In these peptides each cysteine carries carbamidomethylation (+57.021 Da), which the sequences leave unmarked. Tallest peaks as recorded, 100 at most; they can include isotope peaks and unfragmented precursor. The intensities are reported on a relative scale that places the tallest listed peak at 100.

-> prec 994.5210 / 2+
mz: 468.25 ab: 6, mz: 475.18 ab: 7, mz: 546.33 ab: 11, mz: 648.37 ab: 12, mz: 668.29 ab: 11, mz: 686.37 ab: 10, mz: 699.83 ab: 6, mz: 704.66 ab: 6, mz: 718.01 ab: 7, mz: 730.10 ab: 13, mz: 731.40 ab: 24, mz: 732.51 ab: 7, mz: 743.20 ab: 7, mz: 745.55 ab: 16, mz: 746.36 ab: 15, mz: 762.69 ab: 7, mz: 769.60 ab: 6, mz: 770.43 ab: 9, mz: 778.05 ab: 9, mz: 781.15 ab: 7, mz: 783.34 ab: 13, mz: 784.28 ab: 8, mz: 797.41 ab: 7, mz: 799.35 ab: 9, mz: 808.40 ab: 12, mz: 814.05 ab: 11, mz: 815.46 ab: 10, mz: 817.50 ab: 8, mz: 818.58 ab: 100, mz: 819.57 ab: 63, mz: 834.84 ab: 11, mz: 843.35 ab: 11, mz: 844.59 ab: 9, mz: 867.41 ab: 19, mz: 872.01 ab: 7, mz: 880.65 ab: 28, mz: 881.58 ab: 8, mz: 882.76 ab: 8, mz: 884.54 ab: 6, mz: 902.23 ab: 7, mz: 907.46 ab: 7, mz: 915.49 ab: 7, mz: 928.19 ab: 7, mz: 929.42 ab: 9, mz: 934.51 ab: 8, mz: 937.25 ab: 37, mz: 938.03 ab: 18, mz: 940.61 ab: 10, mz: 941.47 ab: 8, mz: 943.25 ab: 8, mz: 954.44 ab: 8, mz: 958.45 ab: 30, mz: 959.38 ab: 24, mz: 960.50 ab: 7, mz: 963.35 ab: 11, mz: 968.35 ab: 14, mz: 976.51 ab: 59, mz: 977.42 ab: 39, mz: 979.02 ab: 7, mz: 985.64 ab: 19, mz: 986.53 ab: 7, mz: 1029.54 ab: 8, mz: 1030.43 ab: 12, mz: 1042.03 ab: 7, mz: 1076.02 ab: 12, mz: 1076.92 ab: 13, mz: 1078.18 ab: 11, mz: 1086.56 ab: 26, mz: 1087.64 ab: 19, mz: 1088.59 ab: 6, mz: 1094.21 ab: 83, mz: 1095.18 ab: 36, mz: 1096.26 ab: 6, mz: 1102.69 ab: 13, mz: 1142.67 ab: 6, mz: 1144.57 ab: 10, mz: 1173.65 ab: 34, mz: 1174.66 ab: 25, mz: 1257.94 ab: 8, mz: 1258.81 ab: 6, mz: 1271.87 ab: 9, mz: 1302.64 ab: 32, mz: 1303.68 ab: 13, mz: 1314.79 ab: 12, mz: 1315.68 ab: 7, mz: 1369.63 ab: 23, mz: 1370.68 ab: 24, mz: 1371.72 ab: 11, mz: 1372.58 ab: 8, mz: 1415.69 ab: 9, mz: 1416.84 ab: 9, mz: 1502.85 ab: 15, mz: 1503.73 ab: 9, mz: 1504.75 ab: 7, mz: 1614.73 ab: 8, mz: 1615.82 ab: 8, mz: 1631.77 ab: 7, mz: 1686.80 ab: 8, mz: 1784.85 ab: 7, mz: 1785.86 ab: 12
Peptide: DLKESLESGANINAATAVGK (very high)
Precursor error: +2.6 ppm
Share of listed intensity explained: 31%
Stretches of unproven order: N13-A14, A17-V18, G19-K20
Identified fragments: y19^2 at 937.25 | y13 at 1173.65 | y14 at 1302.64 | y10 at 958.45 | y18^2 at 880.65 | y12 at 1086.56 | y13 isotope at 1174.66 | y8 at 731.40 | y12 isotope at 1087.64 | prec-H2O^2 at 985.64 | y16 at 1502.85 | y14 isotope at 1303.68 | b10 at 1030.43 | y6 at 546.33 | b6-H2O at 668.29 | b7 at 815.46 | b6 at 686.37 | b11 at 1144.57 | y15 at 1415.69 | y15 isotope at 1416.84 | y16 isotope at 1503.73 | b16 at 1614.73 | y11 at 1029.54 | b16 isotope at 1615.82 | b7-H2O at 797.41 | y17 at 1631.77 | b18 at 1784.85 | y8 isotope at 732.51 | y5 at 475.18 | b4-H2O at 468.25

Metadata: Sample species: Chlamydomonas reinhardtii. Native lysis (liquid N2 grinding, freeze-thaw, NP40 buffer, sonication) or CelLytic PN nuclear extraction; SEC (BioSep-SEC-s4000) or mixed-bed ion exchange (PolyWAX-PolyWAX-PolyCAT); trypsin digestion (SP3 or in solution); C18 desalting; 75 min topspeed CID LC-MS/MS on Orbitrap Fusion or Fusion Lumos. Recorded for this sample: run type: fraction series; strain: UTEX 2337 (cell wall-less); material: whole cells; extract: nuclear extract (CelLytic PN kit); method: size exclusion fractionation (BioSep-SEC-s4000), Orbitrap Fusion; fraction: 14. Enzyme used for proteolysis: trypsin. Fragment tolerance: 0.5 m/z.